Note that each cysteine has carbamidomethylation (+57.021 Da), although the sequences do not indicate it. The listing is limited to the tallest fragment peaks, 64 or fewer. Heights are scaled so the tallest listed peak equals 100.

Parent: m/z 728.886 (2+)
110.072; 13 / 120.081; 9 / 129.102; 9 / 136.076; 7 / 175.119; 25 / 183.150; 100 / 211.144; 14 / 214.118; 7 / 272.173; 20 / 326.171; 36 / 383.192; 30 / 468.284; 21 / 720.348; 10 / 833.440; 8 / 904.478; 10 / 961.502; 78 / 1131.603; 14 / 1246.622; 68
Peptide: PIDGLGAIETESVR, 0.99
PTMs: none; Formula: C62H105N17O23; Bond coverage: 8 of 13; Protein match: F0F1 ATP synthase subunit alpha (atpA, A0ACD4B1R8); Residues: 118-131; Precursor neutral mass: 1455.757 Da; Specificity: one end was not made by the enzyme; Order not fixed by the main ion series: P1-I2, E9-V13
Peak labels:
110.072; 13 = n/a / 120.081; 9 = n/a / 129.102; 9 = n/a / 136.076; 7 = n/a / 175.119; 25 = y1 / 183.150; 100 = a2 / 211.144; 14 = b2 / 214.118; 7 = n/a / 272.173; 20 = n/a / 326.171; 36 = b3 / 383.192; 30 = b4 / 468.284; 21 = n/a / 720.348; 10 = y6 / 833.440; 8 = y7 / 904.478; 10 = y8 / 961.502; 78 = y9 / 1131.603; 14 = y11 / 1246.622; 68 = y12

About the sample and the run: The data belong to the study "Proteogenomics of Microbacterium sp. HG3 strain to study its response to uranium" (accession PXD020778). Sample organism: Microbacterium sp. Conditions of this sample: strain: HG3. The protease used was trypsin. Run on Q Exactive HF.